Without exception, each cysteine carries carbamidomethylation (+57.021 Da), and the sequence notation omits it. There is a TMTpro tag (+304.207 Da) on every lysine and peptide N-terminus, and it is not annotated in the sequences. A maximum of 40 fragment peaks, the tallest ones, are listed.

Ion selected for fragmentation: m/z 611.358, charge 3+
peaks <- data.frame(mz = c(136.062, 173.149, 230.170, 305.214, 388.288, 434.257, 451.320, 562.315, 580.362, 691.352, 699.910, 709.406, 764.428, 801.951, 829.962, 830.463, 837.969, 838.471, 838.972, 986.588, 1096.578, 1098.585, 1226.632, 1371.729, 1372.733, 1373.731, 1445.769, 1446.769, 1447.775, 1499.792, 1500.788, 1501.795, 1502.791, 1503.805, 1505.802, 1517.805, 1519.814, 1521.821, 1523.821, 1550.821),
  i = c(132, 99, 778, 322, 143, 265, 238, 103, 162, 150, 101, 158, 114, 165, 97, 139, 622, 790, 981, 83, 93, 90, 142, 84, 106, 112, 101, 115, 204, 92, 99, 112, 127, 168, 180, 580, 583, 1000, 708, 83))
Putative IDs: {"EQEKEEK": 0.90}
PTMs: only the fixed ones; Monoisotopic mass: 1831.0509 Da; Bond coverage: 6 of 6; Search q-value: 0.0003; Organism: Homo sapiens; Precursor neutral mass: 1831.052 Da; Order taken from the database: none
Ions assigned: y1+ +K (451.32), y2+ +E (580.36), y3+ +E (709.41), y6++ +QEK (699.91), b1+ +E (434.26), b2+ +Q (562.32), b3+ +E (691.35), tag ion (305.21)

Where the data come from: Sample: Homo sapiens. For digestion, trypsin was used. Measured on Orbitrap Exploris 480 (HCD).